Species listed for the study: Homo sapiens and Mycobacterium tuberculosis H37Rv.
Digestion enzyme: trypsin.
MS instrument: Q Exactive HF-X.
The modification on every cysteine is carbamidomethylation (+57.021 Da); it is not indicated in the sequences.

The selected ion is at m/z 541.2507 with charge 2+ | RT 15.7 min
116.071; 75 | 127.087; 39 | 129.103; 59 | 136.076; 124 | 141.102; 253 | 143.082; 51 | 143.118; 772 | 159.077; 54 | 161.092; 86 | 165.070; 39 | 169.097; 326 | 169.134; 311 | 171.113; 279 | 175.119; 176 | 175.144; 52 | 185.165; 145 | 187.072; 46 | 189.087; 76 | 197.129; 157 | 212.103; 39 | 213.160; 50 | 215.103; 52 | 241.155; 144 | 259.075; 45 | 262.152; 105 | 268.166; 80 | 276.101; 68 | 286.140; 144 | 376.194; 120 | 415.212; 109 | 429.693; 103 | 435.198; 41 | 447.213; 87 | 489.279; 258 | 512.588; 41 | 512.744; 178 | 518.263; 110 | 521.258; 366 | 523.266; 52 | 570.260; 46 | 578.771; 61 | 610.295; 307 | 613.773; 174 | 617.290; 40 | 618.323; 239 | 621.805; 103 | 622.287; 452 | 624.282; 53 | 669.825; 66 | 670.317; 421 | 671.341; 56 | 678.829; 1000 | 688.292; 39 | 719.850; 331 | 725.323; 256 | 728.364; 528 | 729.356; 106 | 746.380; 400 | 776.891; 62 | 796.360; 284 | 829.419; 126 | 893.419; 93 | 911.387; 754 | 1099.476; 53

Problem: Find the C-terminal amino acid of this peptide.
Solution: R (arginine).

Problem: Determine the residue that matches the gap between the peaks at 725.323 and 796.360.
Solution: It works out to 71.037, which fits alanine (A) (residue mass 71.037).

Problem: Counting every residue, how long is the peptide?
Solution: It has 10 residues.

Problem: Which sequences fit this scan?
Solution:
  AVDADSANYR (very high, 99%)

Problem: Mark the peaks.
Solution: 136.076 Imm-Y, 143.118 a2, 171.113 b2, 175.119 y1, 286.140 b3, 435.198 y3-NH3, 523.266 y4, 610.295 y5, 725.323 y6, 796.360 y7, 911.387 y8

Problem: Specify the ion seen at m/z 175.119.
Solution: The peak at m/z 175.119 belongs to y1, i.e. the last residue (R), charge 1+.

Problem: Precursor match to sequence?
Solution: With a calculated m/z of 541.2491, the error comes to +3.0 ppm.

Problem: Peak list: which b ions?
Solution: b2 and b3.

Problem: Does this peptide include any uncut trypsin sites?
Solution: Count: 0.